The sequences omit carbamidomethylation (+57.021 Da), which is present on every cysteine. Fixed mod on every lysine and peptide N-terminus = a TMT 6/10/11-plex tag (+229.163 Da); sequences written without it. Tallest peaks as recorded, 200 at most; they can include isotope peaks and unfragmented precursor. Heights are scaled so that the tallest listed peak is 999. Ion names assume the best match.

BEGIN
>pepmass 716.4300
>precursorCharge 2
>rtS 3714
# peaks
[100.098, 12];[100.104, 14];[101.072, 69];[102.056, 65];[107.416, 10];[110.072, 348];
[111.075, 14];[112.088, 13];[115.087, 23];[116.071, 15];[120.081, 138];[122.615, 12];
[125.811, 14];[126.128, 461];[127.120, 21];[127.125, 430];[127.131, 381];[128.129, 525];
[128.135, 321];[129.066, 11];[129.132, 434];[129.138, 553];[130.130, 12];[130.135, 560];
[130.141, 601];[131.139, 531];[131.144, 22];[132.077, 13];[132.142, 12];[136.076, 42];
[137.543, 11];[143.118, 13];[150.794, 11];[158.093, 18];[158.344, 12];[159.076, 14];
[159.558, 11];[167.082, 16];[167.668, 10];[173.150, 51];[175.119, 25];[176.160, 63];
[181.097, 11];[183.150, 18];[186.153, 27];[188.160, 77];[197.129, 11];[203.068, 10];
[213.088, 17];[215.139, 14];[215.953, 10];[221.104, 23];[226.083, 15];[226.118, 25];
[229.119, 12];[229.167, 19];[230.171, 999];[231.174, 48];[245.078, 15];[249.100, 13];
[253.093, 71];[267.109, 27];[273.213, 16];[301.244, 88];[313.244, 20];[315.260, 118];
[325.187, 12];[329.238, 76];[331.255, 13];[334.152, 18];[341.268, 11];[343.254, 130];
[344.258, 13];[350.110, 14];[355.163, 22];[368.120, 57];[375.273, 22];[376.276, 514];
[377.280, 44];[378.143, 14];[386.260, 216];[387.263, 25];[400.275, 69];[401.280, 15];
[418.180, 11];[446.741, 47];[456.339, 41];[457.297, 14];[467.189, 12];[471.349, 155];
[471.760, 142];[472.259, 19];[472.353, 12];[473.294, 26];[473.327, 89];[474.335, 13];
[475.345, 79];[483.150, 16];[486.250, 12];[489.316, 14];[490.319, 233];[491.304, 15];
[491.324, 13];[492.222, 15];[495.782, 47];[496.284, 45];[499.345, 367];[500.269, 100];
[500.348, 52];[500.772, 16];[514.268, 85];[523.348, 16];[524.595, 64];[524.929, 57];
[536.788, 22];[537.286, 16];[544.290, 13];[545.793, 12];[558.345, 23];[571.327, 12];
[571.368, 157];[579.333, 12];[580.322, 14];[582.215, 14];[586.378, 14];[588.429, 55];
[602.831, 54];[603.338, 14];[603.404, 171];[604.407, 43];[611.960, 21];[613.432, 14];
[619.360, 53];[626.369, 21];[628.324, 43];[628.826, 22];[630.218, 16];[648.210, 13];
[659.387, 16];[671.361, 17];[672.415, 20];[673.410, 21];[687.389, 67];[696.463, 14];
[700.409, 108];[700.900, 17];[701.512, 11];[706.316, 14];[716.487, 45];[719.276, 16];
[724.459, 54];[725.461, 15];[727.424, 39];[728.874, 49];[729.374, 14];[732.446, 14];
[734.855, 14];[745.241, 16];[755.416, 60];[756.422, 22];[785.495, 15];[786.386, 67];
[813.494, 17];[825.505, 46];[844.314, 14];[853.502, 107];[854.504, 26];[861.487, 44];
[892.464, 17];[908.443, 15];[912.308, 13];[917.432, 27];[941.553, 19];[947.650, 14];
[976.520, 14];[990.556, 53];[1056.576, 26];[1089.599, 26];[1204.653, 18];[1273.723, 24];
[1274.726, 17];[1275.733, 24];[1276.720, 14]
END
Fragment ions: 376.276 -> y1; 491.304 -> y2; 619.360 -> y3; 732.446 -> y4; 861.487 -> y5; 976.520 -> y6; 1089.599 -> y7; 343.254 -> b1; 456.339 -> b2; 571.368 -> b3; 700.409 -> b4; 813.494 -> b5; 941.553 -> b6; 1056.576 -> b7; 473.294 -> y2-H2O; 536.788 -> y7-NH3²⁺; 315.260 -> a1; 672.415 -> a4; 785.495 -> a5; 101.072 -> Q immonium; 102.056 -> E immonium; 230.171 -> whole tag; 126.128 -> reporter; 127.120 -> reporter; 127.125 -> reporter; 127.131 -> reporter; 128.129 -> reporter; 128.135 -> reporter; 129.132 -> reporter; 129.138 -> reporter; 130.130 -> reporter; 130.135 -> reporter; 130.141 -> reporter; 131.139 -> reporter; 131.144 -> reporter; 132.142 -> reporter iso1; 231.174 -> whole tag iso1; 344.258 -> b1 iso1; 377.280 -> y1 iso1; 537.286 -> y7-NH3²⁺ iso1
Possible sequences:
* ILDEIQDK (confidence 0.99)
Calculated monoisotopic mass: 1430.8386 Da | Precursor mass error: +4.8 ppm | Order not shown by the fragments: none

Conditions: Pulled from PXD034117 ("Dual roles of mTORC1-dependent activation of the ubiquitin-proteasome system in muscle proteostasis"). organism=Mus musculus. Experimental condition: material: skeletal muscle. Protein digestion was performed with trypsin. Which instrument? Q Exactive HF.